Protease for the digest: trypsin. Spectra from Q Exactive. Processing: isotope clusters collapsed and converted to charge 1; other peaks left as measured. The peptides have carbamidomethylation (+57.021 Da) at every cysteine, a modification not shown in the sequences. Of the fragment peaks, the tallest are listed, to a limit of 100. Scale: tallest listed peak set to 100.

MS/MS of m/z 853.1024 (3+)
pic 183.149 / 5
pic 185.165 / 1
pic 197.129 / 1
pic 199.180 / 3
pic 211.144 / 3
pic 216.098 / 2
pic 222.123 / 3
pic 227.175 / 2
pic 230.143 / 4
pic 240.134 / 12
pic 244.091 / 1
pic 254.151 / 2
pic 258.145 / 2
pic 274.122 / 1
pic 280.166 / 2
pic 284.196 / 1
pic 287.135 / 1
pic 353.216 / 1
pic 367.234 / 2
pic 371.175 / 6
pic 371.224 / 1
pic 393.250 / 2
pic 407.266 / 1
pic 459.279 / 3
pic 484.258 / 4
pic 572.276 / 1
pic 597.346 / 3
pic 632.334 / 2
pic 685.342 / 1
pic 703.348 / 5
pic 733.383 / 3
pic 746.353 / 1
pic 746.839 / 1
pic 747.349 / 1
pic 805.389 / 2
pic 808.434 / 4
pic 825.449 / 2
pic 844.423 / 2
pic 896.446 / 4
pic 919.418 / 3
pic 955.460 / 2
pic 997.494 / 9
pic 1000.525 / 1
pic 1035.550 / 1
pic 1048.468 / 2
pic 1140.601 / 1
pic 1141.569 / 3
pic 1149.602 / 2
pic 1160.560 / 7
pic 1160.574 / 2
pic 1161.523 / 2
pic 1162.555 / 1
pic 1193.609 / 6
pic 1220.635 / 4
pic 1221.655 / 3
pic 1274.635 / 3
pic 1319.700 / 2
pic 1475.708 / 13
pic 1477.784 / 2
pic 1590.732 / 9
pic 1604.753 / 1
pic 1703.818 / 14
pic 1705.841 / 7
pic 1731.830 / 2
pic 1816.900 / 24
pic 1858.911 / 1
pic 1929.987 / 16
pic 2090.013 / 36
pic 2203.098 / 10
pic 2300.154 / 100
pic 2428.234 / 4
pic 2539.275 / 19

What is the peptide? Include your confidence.
EKPLCILIDSLDQLTDEDGARR (secure)

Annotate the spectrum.
459.28 = y4; 230.14 = y4 2+; 703.35 = y6; 919.42 = y8; 1160.56 = y10; 1475.71 = y13; 1590.73 = y14; 1703.82 = y15; 1816.90 = y16; 1929.99 = y17; 2090.01 = y18; 2203.10 = y19; 2300.15 = y20; 2428.23 = y21; 258.15 = b2; 685.34 = y6-H2O; 572.28 = y10-NH3 2+; 1141.57 = y20-H2O 2+; 240.13 = b2-H2O; 183.15 = int PL-CO; 199.18 = int IL-CO; 211.14 = int PL; 216.10 = int DQ-CO; 227.18 = int IL; 244.09 = int DQ; 274.12 = int LC; 371.18 = int PLC; 484.26 = int PLCI; 597.35 = int PLCIL

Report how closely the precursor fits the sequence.
Using the theoretical m/z of 853.1024, one obtains an error of 0.0 ppm.

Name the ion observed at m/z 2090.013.
The peak at m/z 2090.013 belongs to y18, i.e. the last 18 residues (CILIDSLDQLTDEDGARR), charge 1+.

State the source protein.
NACHT domain-containing protein (NEMVEDRAFT_v1g94204, A7RUS0), residues 402 to 423.